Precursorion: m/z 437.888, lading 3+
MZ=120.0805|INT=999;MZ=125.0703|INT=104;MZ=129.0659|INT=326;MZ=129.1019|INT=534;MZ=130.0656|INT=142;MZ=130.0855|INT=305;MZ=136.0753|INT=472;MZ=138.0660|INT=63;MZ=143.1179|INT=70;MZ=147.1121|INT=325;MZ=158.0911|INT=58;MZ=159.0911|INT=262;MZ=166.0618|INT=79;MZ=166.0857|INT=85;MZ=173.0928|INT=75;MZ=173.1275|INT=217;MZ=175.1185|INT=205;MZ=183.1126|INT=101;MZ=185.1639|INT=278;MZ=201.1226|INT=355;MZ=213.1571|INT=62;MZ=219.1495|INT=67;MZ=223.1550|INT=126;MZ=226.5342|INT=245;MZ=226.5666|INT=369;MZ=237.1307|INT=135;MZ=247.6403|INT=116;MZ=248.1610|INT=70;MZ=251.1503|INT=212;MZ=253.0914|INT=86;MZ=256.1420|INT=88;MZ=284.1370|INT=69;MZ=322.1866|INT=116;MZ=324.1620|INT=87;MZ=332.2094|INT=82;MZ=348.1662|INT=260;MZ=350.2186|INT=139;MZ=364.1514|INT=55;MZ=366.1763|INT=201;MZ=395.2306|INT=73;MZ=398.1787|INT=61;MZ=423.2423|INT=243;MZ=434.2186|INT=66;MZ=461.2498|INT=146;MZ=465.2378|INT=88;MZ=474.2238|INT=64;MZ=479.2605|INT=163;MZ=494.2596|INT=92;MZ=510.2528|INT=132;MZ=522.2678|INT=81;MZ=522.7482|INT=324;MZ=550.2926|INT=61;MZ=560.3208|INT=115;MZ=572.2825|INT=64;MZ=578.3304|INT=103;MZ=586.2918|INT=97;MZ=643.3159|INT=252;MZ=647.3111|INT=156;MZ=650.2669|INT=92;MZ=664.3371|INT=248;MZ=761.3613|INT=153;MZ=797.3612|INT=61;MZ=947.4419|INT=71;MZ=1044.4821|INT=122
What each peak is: 175.1185 [y1] | 322.1866 [y2] | 423.2423 [y3] | 586.2918 [y4] | 643.3159 [y5] | 366.1763 [b3] | 522.2678 [b5] | 158.0911 [y1-NH3] | 465.2378 [y8-NH3 2+] | 348.1662 [b3-H2O] | 201.1226 [a2] | 120.0805 [immonium F] | 136.0753 [immonium Y]
Top hit: VEHGVFGYTFR
Confidence: 0.99
Share of listed intensity explained: 32%; Protein match: cysteine-S-conjugate beta-lyase (CBS1_09430, A0AAE5XCT8); Location: 56-66; Order taken from the database: V1-H3, G4-V5

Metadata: This sample is of Fervidobacterium changbaicum origin. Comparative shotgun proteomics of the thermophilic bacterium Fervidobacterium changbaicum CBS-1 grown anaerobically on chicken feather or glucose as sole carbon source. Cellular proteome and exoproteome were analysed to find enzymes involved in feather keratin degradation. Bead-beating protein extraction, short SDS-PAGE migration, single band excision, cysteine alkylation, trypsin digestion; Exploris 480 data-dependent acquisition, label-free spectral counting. Experimental condition: strain: CBS-1; genome: CP026721. Digestion: trypsin. Acquired on Orbitrap Exploris 480.